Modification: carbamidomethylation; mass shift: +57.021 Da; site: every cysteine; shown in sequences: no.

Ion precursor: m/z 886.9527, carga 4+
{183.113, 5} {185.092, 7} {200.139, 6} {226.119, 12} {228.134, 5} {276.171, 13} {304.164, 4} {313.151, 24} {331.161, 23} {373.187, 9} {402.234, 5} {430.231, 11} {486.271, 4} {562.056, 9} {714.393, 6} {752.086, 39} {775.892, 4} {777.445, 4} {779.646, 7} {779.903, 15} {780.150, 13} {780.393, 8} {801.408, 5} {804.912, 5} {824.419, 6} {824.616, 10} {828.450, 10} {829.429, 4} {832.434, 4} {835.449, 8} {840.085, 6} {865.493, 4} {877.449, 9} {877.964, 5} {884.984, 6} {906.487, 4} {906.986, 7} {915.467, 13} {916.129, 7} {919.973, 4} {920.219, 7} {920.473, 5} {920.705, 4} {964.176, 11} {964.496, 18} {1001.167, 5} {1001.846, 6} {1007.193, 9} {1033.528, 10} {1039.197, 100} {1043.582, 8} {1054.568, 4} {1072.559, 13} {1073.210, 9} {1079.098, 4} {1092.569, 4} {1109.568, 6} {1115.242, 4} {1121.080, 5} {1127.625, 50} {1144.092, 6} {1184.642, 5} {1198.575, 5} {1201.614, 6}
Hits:
1) TTQVPQFILDDFIQNDRAAECNIVVTQPRR - 0.60
Precursor neutral mass: 3543.782 Da
What each peak is:
185.092 b2-H2O
313.151 b3-H2O
331.161 b3
373.187 internal PQF
402.234 a4
430.231 b4
486.271 internal PQFI
801.408 y20+++
835.449 y14++
877.449 y22+++
964.176 y24+++
1039.197 y26+++
1144.092 y19++
1201.614 y20++

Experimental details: Derived from Homo sapiens. Experimental condition: strain: NB4; material: cells; medium: RPMI-1640; method: label-free nanoLC-MS/MS, Q Exactive, Top10 HCD. Proteolytic enzyme: trypsin. Fragmentation by HCD.